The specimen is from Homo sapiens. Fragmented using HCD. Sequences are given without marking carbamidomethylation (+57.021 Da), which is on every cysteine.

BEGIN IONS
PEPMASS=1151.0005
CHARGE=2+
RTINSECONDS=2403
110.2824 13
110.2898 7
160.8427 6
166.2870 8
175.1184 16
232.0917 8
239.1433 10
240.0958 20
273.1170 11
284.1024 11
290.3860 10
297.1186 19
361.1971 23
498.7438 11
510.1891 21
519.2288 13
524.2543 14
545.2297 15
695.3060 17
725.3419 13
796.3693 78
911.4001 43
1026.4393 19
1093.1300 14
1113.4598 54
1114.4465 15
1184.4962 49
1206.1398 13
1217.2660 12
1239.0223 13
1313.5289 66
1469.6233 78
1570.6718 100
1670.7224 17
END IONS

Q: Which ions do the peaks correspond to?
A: 175.1184 y1 +R; 361.1971 y2 +W; 524.2543 y3 +Y; 725.3419 y5 +NS; 796.3693 y6 +A; 911.4001 y7 +D; 1026.4393 y8 +D; 1113.4598 y9 +S; 1184.4962 y10 +A; 1313.5289 y11 +E; 1469.6233 y13 +GV; 1570.6718 y14 +T; 232.0917 b3 +SGS; 545.2297 b6 +GQQ; 273.1170 int. SGQ

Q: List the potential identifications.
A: SGSGQQSVTGVEASDDANSYWR
Est. probability: 0.99
Also possible: none found

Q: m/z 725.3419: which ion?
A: The ion y5 accounts for m/z 725.3419: the last 5 residues (NSYWR), charge 1+.

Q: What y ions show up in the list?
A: y1, y2, y3, y5, y6, y7, y8, y9, y10, y11, y13 and y14.